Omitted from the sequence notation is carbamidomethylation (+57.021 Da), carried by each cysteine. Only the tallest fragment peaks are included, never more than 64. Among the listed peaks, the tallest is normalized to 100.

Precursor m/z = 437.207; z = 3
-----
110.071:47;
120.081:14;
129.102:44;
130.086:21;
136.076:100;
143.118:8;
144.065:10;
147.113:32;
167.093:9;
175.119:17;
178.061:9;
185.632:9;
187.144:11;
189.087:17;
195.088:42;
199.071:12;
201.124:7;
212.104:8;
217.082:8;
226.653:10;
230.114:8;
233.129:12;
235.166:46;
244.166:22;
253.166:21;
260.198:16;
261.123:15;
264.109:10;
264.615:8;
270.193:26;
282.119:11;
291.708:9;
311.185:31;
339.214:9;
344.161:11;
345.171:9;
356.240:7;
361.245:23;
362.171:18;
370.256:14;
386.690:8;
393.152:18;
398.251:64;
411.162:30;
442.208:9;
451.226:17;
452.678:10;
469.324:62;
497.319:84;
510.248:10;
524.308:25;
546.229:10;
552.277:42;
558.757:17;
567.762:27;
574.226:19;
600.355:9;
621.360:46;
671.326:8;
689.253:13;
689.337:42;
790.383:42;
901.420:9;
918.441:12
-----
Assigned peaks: 147.113 [y1], 260.198 [y2], 361.245 [y3], 524.308 [y4], 621.360 [y5], 311.185 [y5 2+], 195.088 [b2], 282.119 [b3], 411.162 [b4], 574.226 [b5], 689.253 [b6], 129.102 [y1-H2O], 130.086 [y1-NH3], 264.109 [b3-H2O], 393.152 [b4-H2O], 167.093 [a2], 546.229 [a5], 344.161 [PYT-H2O internal], 362.171 [PYT internal], 110.071 [Imm-H], 136.076 [Imm-Y]
First choice: GHSEYDPYTLK
Reliability: secure
Modified residues: none | Molecular formula: C59H84N14O20 | Calculated monoisotopic mass: 1308.5986 Da | Bond coverage: 9 of 10 | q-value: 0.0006 | Precursor neutral mass: 1308.599 Da | Stretches of unproven order: G1-H2

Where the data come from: The proteins were cleaved with trypsin. Data were collected with HCD fragmentation on Orbitrap Exploris 480.